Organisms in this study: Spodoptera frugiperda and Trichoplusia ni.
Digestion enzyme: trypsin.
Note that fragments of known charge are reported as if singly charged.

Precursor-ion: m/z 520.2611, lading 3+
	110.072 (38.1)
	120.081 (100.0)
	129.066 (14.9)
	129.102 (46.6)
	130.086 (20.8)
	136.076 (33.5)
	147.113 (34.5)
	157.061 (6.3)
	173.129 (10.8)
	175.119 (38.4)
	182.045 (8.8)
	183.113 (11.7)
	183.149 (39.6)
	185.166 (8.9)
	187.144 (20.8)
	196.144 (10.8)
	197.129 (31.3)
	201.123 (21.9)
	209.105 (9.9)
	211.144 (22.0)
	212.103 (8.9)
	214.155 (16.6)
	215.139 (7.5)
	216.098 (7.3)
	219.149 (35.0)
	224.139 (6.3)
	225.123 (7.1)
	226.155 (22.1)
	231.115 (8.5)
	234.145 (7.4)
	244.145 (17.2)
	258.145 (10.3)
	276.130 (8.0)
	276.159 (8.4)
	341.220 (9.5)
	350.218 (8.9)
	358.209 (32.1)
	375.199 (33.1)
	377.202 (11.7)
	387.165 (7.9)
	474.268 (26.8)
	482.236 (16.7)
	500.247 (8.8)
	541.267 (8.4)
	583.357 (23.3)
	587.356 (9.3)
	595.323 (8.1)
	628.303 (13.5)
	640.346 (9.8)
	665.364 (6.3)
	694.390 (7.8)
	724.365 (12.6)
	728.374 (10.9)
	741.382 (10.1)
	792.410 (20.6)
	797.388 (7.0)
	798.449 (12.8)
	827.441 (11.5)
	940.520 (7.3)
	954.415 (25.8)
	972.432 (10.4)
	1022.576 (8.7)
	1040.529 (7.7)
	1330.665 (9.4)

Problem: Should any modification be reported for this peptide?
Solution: No.

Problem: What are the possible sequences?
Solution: EVDRLEDDLVAER
Certainty: near certain, 99%

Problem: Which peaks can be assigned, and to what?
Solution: y1 (175.119); a2 (201.123); y3 (375.199); y4 (474.268); b4-H2O (482.236); b4 (500.247); y5 (587.356); b5-H2O (595.323); b6-H2O (724.365); b8-H2O (954.415); b8 (972.432); y11 (1330.665)

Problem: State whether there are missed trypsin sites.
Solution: 1 in total, after R4.

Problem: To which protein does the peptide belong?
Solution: SFRICE_005141 (SFRICE_005141, A0A2H1V4F2, Spodoptera frugiperda), residues 142 to 154; the same sequence is also encoded elsewhere (other genes: 1).

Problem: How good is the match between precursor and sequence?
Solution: Using the theoretical m/z of 520.2618, one obtains an error of -1.3 ppm.